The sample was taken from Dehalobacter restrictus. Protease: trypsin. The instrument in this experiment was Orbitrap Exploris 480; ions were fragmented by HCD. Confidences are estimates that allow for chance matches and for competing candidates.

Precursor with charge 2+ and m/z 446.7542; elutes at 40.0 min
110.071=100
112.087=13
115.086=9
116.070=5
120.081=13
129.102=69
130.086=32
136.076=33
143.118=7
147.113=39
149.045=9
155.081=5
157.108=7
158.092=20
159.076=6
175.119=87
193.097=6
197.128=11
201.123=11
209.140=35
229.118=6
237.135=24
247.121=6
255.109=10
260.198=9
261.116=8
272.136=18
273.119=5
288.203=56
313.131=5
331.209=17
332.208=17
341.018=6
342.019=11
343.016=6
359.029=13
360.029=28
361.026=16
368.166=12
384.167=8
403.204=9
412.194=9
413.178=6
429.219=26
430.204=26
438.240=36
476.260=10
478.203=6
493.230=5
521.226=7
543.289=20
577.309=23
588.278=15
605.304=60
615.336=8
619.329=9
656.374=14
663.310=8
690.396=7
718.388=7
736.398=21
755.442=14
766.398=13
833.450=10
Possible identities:
* RGYVEIR | very likely, 95%
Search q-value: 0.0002; Protein's organism: Dehalobacter restrictus; Precursor neutral mass: 891.494 Da; Residues the ladder does not order: G2-V4
Peak labels:
y1	175.119
b5	605.304
y2	288.203
precursor-NH3++	438.240
Imm-Y	136.076
a5	577.309
y6	736.398
y1-NH3	158.092
b5-NH3	588.278
Imm-R-NH3	112.087
b4	476.260
y1-H2O	157.108
a6	690.396
b6	718.388